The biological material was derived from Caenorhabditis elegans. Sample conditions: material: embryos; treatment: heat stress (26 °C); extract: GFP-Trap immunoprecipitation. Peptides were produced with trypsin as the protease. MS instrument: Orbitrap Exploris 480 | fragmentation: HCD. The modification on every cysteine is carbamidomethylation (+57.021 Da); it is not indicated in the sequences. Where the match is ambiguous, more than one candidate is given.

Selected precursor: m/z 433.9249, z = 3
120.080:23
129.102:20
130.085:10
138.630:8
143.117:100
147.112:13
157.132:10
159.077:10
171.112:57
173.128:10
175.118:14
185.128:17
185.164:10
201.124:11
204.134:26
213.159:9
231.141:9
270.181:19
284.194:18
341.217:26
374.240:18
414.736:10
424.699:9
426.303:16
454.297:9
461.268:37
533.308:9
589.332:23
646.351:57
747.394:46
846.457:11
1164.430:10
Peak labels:
147.112,y1
204.134,y2
374.240,y4
461.268,y5
231.141,y5^2
589.332,y7
646.351,y8
747.394,y9
846.457,y10
171.112,b2
270.181,b3
341.217,b4
454.297,b5
129.102,y1-H2O
130.085,y1-NH3
414.736,y10-H2O^2
143.117,a2
426.303,a5
157.132,internal-AL-CO
159.077,internal-TG
173.128,internal-VT-CO
185.128,internal-AL
185.164,internal-LV-CO
201.124,internal-VT
213.159,internal-LV
284.194,internal-LVA
Interpretation: GLVALVTGGASGLGK (confident)
Calculated monoisotopic mass: 1298.7558 Da
Precursor mass error: -2.3 ppm
Bonds covered: 11 of 14
Protein: 3-hydroxyacyl-CoA dehydrogenase type-2 (ard-1, Q19102)
Organism: Caenorhabditis elegans